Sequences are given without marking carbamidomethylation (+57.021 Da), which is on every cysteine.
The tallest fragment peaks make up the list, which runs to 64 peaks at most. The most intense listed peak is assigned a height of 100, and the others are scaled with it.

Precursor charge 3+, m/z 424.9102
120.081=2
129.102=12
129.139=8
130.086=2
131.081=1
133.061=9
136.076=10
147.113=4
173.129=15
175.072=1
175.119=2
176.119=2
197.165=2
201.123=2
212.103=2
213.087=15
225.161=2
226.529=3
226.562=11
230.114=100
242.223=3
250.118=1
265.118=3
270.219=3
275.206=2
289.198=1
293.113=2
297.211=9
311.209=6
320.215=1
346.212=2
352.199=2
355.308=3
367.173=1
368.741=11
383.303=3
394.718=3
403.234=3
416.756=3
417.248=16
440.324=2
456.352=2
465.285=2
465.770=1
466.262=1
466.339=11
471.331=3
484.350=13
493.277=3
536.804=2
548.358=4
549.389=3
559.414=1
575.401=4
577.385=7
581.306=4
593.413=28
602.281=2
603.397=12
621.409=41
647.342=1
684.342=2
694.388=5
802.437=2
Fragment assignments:
- y1 +K, 147.11
- y2 +K, 275.21
- y4 +PV, 471.33
- y7 +DTD, 802.44
- y8++ +K, 465.77
- y10++ +AA, 536.80
- b2 +SI, 201.12
- y1-H2O, 129.10
- y1-NH3, 130.09
- a2, 173.13
Assignment: SIAAKDTDPVKK [0.90]
Modifications: none
Chemical formula: C55H97N15O19
Intensity explained: 11%
Cleavages seen: 6 of 11
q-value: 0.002
Taxon: Fervidobacterium changbaicum
Neutral mass: 1271.709 Da
Order not fixed by the main ion series: S1-I2, D6-D8, P9-V10

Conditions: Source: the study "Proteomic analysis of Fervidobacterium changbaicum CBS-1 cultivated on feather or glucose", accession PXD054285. The biological material was derived from Fervidobacterium changbaicum. The sample: strain: CBS-1; genome: CP026721. Digestion: trypsin. Source instrument: Orbitrap Exploris 480.